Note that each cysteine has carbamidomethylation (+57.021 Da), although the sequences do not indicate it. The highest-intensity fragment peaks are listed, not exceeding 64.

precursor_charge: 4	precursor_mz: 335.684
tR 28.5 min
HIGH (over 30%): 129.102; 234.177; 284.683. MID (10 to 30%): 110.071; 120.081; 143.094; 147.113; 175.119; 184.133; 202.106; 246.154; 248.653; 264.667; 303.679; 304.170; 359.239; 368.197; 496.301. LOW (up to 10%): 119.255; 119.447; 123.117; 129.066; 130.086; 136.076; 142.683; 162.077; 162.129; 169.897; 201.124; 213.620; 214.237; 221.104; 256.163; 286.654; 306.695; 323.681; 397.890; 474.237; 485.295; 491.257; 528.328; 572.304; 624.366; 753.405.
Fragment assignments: 110.071 imm. H, 368.197 y6-H2O++, 175.119 y1, 246.154 y2, 248.653 y4++, 359.239 y3, 496.301 y4, 304.170 y5-NH3++, 491.257 y8++, 624.366 y5, 474.237 b4, 753.405 y6
Best candidate: MKVDLEQHLAR - 0.99
Calculated monoisotopic mass: 1338.7078 Da | Cleavages seen: 8 of 10 | Residues whose order the peaks leave open: M1-V3

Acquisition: The study covers Homo sapiens and Mus musculus. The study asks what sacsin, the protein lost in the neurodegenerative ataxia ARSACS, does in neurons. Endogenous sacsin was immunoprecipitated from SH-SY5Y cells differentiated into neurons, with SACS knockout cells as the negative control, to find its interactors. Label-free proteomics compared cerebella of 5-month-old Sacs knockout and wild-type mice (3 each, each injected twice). Conditions of this sample: strain: C57BL/6; material: cerebellum; genotype: wild type; extract: whole tissue lysate (8 M urea); method: Orbitrap Exploris 480. The peptides come from proteins digested with trypsin. Peptide fragmentation: HCD.